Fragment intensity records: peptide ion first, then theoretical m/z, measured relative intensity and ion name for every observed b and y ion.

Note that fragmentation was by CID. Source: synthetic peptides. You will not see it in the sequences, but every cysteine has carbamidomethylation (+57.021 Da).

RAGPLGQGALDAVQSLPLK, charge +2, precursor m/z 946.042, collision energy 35
(357.250 32%) [y3]
(461.267 1%) [b10^2]
(470.334 6%) [y4]
(495.304 3%) [b5]
(518.780 2%) [b11^2]
(552.325 2%) [b6]
(554.299 7%) [b12^2]
(557.366 6%) [y5]
(603.833 3%) [b13^2]
(667.862 3%) [b14^2]
(680.384 7%) [b7]
(685.424 5%) [y6]
(711.378 7%) [b15^2]
(737.405 3%) [b8]
(767.920 4%) [b16^2]
(784.493 4%) [y7]
(808.442 6%) [b9]
(816.447 4%) [b17^2]
(832.473 1%) [y17^2]
(855.530 38%) [y8]
(867.991 1%) [y18^2]
(872.989 4%) [b18^2]
(921.526 8%) [b10]
(970.557 3%) [y9]
(1036.553 53%) [b11]
(1083.641 3%) [y10]
(1107.591 11%) [b12]
(1206.659 26%) [b13]
(1211.699 4%) [y12]
(1334.718 14%) [b14]
(1396.779 2%) [y14]
(1421.750 9%) [b15]
(1534.834 100%) [b16]
(1663.938 2%) [y17]
(1734.975 1%) [y18]
(1744.970 2%) [b18]

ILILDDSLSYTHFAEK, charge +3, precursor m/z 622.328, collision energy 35
(227.175 7%) [b2]
(340.259 2%) [b3]
(591.793 1%) [y10^2]
(649.307 2%) [y11^2]
(706.820 11%) [y12^2]
(763.362 26%) [y13^2]
(819.904 100%) [y14^2]
(876.446 8%) [y15^2]

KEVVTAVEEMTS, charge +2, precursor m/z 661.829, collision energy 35
(207.098 6%) [y2]
(258.145 3%) [b2]
(338.138 6%) [y3]
(357.213 6%) [b3]
(456.282 22%) [b4]
(467.181 6%) [y4]
(493.264 5%) [b9^2]
(557.329 17%) [b5]
(558.784 14%) [b10^2]
(596.223 61%) [y5]
(609.308 100%) [b11^2]
(628.366 18%) [b6]
(695.292 12%) [y6]
(727.435 73%) [b7]
(766.329 11%) [y7]
(856.477 16%) [b8]
(867.376 19%) [y8]
(966.445 6%) [y9]
(985.520 15%) [b9]
(1116.561 30%) [b10]
(1194.556 4%) [y11]

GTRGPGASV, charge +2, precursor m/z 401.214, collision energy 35
(118.086 4%) [y1]
(159.076 14%) [b2]
(186.603 5%) [b4^2]
(205.118 51%) [y2]
(276.155 3%) [y3]
(299.159 3%) [b7^2]
(315.178 13%) [b3]
(322.180 2%) [y7^2]
(342.675 100%) [b8^2]
(372.199 6%) [b4]
(372.704 2%) [y8^2]
(430.230 4%) [y5]
(469.252 3%) [b5]
(487.251 7%) [y6]
(526.273 8%) [b6]
(597.310 91%) [b7]
(643.352 7%) [y7]
(684.342 29%) [b8]

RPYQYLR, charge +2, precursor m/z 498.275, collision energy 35
(175.119 43%) [y1]
(254.161 11%) [b2]
(288.203 4%) [y2]
(354.677 5%) [b5^2]
(371.698 4%) [y5^2]
(411.219 5%) [b6^2]
(417.224 9%) [b3]
(420.224 31%) [y6^2]
(451.266 9%) [y3]
(545.283 25%) [b4]
(579.325 12%) [y4]
(708.346 33%) [b5]
(742.388 20%) [y5]
(821.430 81%) [b6]
(839.441 100%) [y6]

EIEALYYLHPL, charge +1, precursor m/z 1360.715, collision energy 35
(479.298 1%) [y4]
(556.298 1%) [b5]
(642.361 2%) [y5]
(719.361 5%) [b6]
(805.424 2%) [y6]
(882.424 19%) [b7]
(918.508 2%) [y7]
(989.545 3%) [y8]
(995.508 22%) [b8]
(1118.588 1%) [y9]
(1132.567 100%) [b9]
(1229.620 4%) [b10]
(1231.672 2%) [y10]

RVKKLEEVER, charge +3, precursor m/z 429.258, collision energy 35
(128.592 12%) [b2^2]
(175.119 47%) [y1]
(202.119 3%) [y3^2]
(256.177 66%) [b2]
(266.640 3%) [y4^2]
(304.162 75%) [y2]
(313.229 50%) [b5^2]
(331.161 9%) [y5^2]
(377.750 59%) [b6^2]
(384.272 47%) [b3]
(387.703 25%) [y6^2]
(403.230 69%) [y3]
(442.272 38%) [b7^2]
(451.751 22%) [y7^2]
(491.806 25%) [b8^2]
(512.367 59%) [b4]
(515.798 22%) [y8^2]
(532.273 100%) [y4]
(556.327 50%) [b9^2]
(565.332 31%) [y9^2]
(625.451 6%) [b5]
(661.315 81%) [y5]
(754.493 3%) [b6]
(774.399 41%) [y6]
(1030.589 3%) [y8]

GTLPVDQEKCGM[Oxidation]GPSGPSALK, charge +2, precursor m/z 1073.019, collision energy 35
(515.319 3%) [y5]
(572.340 10%) [y6]
(756.425 10%) [y8]
(781.869 13%) [y15^2]
(813.446 23%) [y9]
(839.382 13%) [y16^2]
(840.410 7%) [b8]
(864.390 7%) [b17^2]
(937.443 100%) [y18^2]
(968.505 7%) [b9]
(993.985 7%) [y19^2]
(999.967 7%) [b20^2]
(1017.503 13%) [y11]
(1128.535 7%) [b10]
(1177.534 20%) [y12]
(1305.629 17%) [y13]
(1332.592 7%) [b12]
(1389.614 3%) [b13]
(1434.672 7%) [y14]
(1562.730 13%) [y15]
(1573.698 3%) [b15]
(1677.757 3%) [y16]

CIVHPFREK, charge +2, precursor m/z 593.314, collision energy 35
(274.122 18%) [b2]
(276.155 2%) [y2]
(373.190 13%) [b3]
(407.222 11%) [y6^2]
(432.257 5%) [y3]
(455.739 3%) [b7^2]
(456.756 13%) [y7^2]
(510.249 34%) [b4]
(513.298 3%) [y8^2]
(520.261 23%) [b8^2]
(579.325 7%) [y4]
(676.378 100%) [y5]
(754.370 5%) [b6]
(813.437 47%) [y6]
(910.472 4%) [b7]
(912.505 24%) [y7]
(1039.514 7%) [b8]

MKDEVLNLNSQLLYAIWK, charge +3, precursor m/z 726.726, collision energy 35
(260.143 3%) [b2]
(333.192 26%) [y2]
(340.692 2%) [y5^2]
(358.686 3%) [b6^2]
(375.170 3%) [b3]
(397.234 1%) [y6^2]
(415.707 3%) [b7^2]
(446.276 14%) [y3]
(453.776 8%) [y7^2]
(472.250 10%) [b8^2]
(504.212 4%) [b4]
(517.313 35%) [y4]
(529.271 8%) [b9^2]
(561.321 10%) [y9^2]
(572.787 13%) [b10^2]
(603.281 22%) [b5]
(618.343 7%) [y10^2]
(636.816 26%) [b11^2]
(674.885 16%) [y11^2]
(680.377 92%) [y5]
(693.358 45%) [b12^2]
(716.365 36%) [b6]
(731.906 2%) [y12^2]
(749.900 12%) [b13^2]
(788.448 30%) [y13^2]
(793.461 100%) [y6]
(830.408 24%) [b7]
(831.432 21%) [b14^2]
(837.983 7%) [y14^2]
(866.951 13%) [b15^2]
(902.504 8%) [y15^2]
(906.545 62%) [y7]
(923.493 18%) [b16^2]
(943.492 14%) [b8]
(960.017 5%) [y16^2]
(1016.532 18%) [b17^2]
(1024.065 4%) [y17^2]
(1034.603 22%) [y8]
(1057.535 10%) [b9]
(1121.635 18%) [y9]
(1144.567 4%) [b10]
(1235.678 11%) [y10]
(1272.625 5%) [b11]
(1348.762 2%) [y11]
(1385.709 2%) [b12]

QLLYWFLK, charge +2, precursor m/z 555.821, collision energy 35
(242.150 7%) [b2]
(260.197 5%) [y2]
(355.234 7%) [b3]
(378.708 2%) [y5^2]
(407.265 48%) [y3]
(435.250 24%) [y6^2]
(518.297 2%) [b4]
(593.345 100%) [y4]
(756.408 50%) [y5]
(851.445 1%) [b6]
(869.492 31%) [y6]
(964.529 2%) [b7]

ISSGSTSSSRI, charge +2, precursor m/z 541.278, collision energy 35
(201.123 6%) [b2]
(288.155 4%) [b3]
(375.235 7%) [y3]
(397.704 6%) [y8^2]
(432.209 57%) [b5]
(441.220 8%) [y9^2]
(462.267 23%) [y4]
(475.731 48%) [b10^2]
(484.736 52%) [y10^2]
(533.257 100%) [b6]
(549.299 25%) [y5]
(620.289 5%) [b7]
(650.347 30%) [y6]
(737.379 15%) [y7]
(794.400 28%) [y8]
(881.432 59%) [y9]
(950.454 6%) [b10]
(968.464 13%) [y10]